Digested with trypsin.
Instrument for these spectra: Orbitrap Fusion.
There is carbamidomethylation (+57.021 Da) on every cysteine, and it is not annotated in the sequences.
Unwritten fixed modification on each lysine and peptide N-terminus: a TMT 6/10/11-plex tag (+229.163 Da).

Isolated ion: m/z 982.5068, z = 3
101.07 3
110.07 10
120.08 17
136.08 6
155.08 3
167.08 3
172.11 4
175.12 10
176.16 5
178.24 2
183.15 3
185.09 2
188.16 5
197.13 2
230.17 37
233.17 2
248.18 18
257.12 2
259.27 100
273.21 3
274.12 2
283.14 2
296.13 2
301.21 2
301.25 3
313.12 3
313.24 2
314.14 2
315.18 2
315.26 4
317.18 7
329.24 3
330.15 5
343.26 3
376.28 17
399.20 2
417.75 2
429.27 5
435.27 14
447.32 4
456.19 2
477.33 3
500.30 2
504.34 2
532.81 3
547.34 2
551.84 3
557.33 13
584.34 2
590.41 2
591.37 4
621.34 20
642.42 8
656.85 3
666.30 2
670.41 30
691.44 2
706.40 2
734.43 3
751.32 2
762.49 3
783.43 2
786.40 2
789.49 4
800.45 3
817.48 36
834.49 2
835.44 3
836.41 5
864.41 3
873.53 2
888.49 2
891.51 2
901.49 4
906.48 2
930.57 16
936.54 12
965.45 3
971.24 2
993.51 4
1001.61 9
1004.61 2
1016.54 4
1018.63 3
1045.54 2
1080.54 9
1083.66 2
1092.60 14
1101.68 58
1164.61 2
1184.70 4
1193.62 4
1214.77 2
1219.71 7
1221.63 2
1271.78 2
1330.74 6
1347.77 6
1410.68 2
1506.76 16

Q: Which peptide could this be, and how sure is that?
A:
#1 AQAGLFLAM(+15.99)QYPSEISGVTN(+0.98)ADFLR (0.98)

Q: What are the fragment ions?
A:
101.07 → immonium Q
120.08 → immonium F
136.08 → immonium Y
175.12 → y1
230.17 → tag ion
257.12 → internal QAG
273.21 → a1
296.13 → internal PSE-H2O
301.21 → b1
314.14 → internal PSE
429.27 → b2
435.27 → y3
500.30 → b3
557.33 → b4
621.34 → y5
642.42 → a5
670.41 → b5
789.49 → a6
800.45 → b6-NH3
817.48 → b6
930.57 → b7
993.51 → y9
1001.61 → b8
1080.54 → y10
1193.62 → y11
1506.76 → y14

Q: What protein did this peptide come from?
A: Vegetative protein 296 (sufC, P80866), residues 80 to 104.

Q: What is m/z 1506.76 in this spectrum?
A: m/z 1506.76 is assigned as y14, that is, the last 14 residues (PSEISGVTNADFLR), charge 1+.